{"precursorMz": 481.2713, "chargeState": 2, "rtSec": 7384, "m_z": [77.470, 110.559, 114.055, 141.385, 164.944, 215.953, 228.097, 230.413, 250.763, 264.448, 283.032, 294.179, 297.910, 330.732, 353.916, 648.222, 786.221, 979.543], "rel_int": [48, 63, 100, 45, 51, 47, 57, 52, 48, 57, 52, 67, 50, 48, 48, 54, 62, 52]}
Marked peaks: 294.179: y(2) +FK | 114.055: b(1) +[Acetyl]-A | 228.097: b(2) +N
Putative peptide: [Acetyl]-ANVVLEFK, probability 90%
Mods: acetylation on the N-terminus; Molecular formula: C45H72N10O13; Mass error: +0.0 ppm; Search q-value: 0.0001; From protein: Aminopeptidase like 1 (NPEPL1, A0A671YI76); Taxon: Sparus aurata

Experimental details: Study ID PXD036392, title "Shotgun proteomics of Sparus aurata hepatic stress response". Material from Sparus aurata was analysed. Sample conditions: material: liver; trial: overcrowding; time: 54 days. Proteolysis: trypsin. Note that the instrument was Q Exactive.